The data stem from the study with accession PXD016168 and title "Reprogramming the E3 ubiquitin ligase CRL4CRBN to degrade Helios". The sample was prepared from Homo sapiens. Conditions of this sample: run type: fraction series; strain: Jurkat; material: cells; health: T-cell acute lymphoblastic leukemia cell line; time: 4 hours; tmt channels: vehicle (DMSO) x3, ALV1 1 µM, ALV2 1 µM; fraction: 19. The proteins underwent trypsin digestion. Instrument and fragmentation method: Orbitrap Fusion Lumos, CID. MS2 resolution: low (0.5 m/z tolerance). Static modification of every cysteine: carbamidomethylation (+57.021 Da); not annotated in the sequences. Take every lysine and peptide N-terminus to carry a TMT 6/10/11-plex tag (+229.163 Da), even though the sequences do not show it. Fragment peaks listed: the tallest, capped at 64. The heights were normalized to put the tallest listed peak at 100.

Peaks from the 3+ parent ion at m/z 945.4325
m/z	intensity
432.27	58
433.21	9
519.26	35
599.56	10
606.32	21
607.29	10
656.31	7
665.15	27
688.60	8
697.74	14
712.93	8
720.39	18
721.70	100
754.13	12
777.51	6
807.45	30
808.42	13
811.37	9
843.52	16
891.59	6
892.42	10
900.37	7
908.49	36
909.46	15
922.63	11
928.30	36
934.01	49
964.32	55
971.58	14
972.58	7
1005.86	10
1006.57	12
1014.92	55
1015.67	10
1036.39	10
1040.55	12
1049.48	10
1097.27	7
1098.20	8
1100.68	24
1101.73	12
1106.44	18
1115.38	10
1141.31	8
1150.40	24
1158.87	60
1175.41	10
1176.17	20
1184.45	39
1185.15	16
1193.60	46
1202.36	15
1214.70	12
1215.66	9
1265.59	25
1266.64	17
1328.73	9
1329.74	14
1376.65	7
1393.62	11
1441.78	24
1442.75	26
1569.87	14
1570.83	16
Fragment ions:
432.27 → y3
519.26 → y4
606.32 → y5
720.39 → y6
807.45 → y7
908.49 → y8
1036.39 → y9
1265.59 → y11
1393.62 → y12
697.74 → y12 2+
754.13 → y13 2+
599.56 → b3
843.52 → b5
971.58 → b6
1100.68 → b7
1214.70 → b8
1328.73 → b9
1441.78 → b10
721.70 → b10 2+
1569.87 → b11
900.37 → b13 2+
964.32 → b14 2+
1014.92 → b15 2+
1115.38 → b17 2+
1158.87 → b18 2+
1202.36 → b19 2+
1376.65 → y12-NH3
433.21 → y3 M+1
607.29 → y5 M+1
808.42 → y7 M+1
909.46 → y8 M+1
972.58 → b6 M+1
1101.73 → b7 M+1
1215.66 → b8 M+1
1266.64 → y11 M+1
1442.75 → b10 M+1
1570.83 → b11 M+1
Shortlist:
1. QLQEDQENNLQDNQTSNSSPCR: 0.99
Mods: only the fixed ones; Elemental formula: C108[13C]4H181N36[15N]O47S; Intensity explained: 65%; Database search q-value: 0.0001; Protein match: PHD finger protein 3 (PHF3, Q92576); Position in protein: 1596-1617; Organism: Homo sapiens; Observed mass: 2833.276 Da; Stretches of unproven order: Q1-Q3, E4-D5, D12-N13, P20-R22